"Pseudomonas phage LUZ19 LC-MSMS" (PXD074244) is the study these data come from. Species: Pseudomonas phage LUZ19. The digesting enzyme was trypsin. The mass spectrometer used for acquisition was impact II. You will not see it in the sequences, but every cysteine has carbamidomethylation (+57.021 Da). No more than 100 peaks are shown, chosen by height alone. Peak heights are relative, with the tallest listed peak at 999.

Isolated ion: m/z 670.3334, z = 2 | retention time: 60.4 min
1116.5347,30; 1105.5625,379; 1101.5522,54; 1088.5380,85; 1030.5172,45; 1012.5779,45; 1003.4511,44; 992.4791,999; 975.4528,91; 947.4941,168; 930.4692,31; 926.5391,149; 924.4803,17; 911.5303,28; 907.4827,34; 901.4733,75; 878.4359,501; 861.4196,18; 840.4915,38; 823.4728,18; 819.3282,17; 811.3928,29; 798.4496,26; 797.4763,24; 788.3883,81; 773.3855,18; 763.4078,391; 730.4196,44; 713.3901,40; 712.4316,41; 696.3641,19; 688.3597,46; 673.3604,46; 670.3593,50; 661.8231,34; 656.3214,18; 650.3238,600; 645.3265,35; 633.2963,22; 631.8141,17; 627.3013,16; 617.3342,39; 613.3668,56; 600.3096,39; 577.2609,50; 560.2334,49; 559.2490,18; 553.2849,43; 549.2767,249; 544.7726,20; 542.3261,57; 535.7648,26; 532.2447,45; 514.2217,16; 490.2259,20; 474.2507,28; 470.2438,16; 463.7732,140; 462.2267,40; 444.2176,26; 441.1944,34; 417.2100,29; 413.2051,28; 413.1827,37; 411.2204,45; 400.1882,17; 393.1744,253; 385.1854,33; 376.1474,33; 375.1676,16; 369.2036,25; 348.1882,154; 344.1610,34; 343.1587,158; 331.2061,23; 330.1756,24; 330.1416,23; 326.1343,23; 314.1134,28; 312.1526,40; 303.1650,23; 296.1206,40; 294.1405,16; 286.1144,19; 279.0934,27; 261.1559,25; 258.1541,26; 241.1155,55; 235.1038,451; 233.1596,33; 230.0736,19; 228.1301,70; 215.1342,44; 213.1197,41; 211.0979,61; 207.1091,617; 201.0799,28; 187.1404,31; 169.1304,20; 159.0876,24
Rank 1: SFLNDLTRPNY (confidence 0.99)
Intensity explained: 70%; Cleavages seen: 8 of 10; Termini: one end was not made by the enzyme; Stretches of unproven order: S1-F2, N10-Y11
Peak identities: 992.4791 (y8); 207.1091 (a2); 650.3238 (y5); 878.4359 (y7); 235.1038 (b2); 763.4078 (y6); 1105.5625 (y9); 393.1744 (y3); 549.2767 (y4); 947.4941 (b8); 343.1587 (int LND); 348.1882 (b3); 975.4528 (y8-NH3); 1088.5380 (y9-NH3); 577.2609 (b5); 560.2334 (b5-NH3); 532.2447 (y4-NH3); 553.2849 (y9++); 296.1206 (y2); 661.8231 (precursor-NH3++); 344.1610 (int LND iso1); 376.1474 (y3-NH3); 930.4692 (b8-NH3); 474.2507 (b8++); 279.0934 (y2-NH3); 444.2176 (b4-H2O); 258.1541 (int TR); 330.1756 (b3-H2O); 633.2963 (y5-NH3); 490.2259 (int FLND); 544.7726 (y9-NH3++); 773.3855 (b7-H2O); 559.2490 (b5-H2O); 375.1676 (y3-H2O)